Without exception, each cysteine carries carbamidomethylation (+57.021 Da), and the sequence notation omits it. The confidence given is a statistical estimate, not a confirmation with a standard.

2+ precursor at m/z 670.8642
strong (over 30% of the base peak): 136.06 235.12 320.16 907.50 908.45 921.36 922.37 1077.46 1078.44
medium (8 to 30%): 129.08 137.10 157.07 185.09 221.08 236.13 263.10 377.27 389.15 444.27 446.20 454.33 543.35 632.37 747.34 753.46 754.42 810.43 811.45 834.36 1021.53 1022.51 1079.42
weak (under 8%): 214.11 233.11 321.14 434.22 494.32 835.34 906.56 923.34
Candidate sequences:
1. YGVNPGPIVGTTR(+10.01)	0.99
PTMs: a heavy SILAC label on R13; Elemental formula: C53[13C]6H95N13[15N]4O18; Error: +1.1 ppm; Bond coverage: 8 of 12; Precursor neutral mass: 1339.714 Da
Peak assignments:
y9 907.50
y9 iso1 908.45
b3 320.16
b2 221.08
y8 810.43
y7 753.46
y9++ 454.33
y10 1021.53
y4 444.27
y5 543.35
y10 iso1 1022.51
y7++ 377.27
y7 iso1 754.42
y1 185.09
y8 iso1 811.45
b4 434.22

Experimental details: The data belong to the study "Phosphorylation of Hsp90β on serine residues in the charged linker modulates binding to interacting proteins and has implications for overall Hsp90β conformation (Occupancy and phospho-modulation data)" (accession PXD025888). The biological material was derived from Homo sapiens. The instrument in this experiment was Orbitrap Fusion. MS2 resolution: low (0.5 m/z tolerance).